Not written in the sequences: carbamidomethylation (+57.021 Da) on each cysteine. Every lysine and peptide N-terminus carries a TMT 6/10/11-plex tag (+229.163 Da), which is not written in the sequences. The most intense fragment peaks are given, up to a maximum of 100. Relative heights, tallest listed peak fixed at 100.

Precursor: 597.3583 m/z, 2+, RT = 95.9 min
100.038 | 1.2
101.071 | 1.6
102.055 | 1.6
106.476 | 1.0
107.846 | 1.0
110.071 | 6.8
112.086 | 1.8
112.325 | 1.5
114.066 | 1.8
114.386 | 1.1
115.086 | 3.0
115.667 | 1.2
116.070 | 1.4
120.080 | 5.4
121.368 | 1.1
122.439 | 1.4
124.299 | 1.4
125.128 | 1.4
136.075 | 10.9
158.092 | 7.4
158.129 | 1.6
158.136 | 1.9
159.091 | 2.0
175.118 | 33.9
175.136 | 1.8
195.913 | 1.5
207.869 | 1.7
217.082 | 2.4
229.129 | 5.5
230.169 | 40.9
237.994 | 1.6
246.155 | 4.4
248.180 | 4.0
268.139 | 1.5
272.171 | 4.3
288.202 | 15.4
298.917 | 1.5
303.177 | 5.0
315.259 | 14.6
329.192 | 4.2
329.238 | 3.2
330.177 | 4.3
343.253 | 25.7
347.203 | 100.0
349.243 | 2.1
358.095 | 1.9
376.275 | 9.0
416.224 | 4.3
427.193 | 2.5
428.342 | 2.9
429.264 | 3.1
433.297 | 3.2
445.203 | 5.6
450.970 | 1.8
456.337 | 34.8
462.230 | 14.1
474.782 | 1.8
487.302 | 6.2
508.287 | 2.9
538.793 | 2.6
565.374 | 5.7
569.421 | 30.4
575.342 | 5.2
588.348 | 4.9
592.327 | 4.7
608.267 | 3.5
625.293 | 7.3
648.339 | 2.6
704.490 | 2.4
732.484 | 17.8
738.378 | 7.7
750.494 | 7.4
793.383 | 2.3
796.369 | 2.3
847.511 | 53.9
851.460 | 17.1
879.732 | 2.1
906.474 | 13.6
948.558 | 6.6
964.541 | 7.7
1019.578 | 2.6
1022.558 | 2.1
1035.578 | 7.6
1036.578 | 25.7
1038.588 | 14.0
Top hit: LLIYN[Deamidated]TAR (secure, 99%)
Modified residues: deamidation on N5
Chemical formula: C52[13C]4H93N12[15N]O15
Monoisotopic mass: 1192.7019 Da
Explained intensity: 67%
Bonds covered: 7 of 7
Measured neutral mass: 1192.702 Da
Residues the ladder does not order: none
Labelled peaks: 112.086 -> R-NH3 immonium | 136.075 -> Y immonium | 158.092 -> y1-NH3 | 175.118 -> y1 | 217.082 -> internal N[Deamidated]T | 229.129 -> y2-NH3 | 230.169 -> whole tag | 246.155 -> y2 | 315.259 -> a1 | 329.192 -> y3-H2O | 330.177 -> y3-NH3 | 343.253 -> b1 | 347.203 -> y3 | 428.342 -> a2 | 445.203 -> y4-NH3 | 456.337 -> b2 | 462.230 -> y4 | 569.421 -> b3 | 588.348 -> precursor-H2O++ | 608.267 -> y5-NH3 | 625.293 -> y5 | 704.490 -> a4 | 732.484 -> b4 | 738.378 -> y6 | 847.511 -> b5 | 851.460 -> y7 | 948.558 -> b6

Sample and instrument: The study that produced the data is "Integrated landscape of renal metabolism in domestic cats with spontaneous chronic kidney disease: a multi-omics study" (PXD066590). The biological source of the sample is Felis catus. Experimental condition: material: kidney cortex. The peptides result from digestion with trypsin. MS/MS acquired on Orbitrap Fusion Lumos.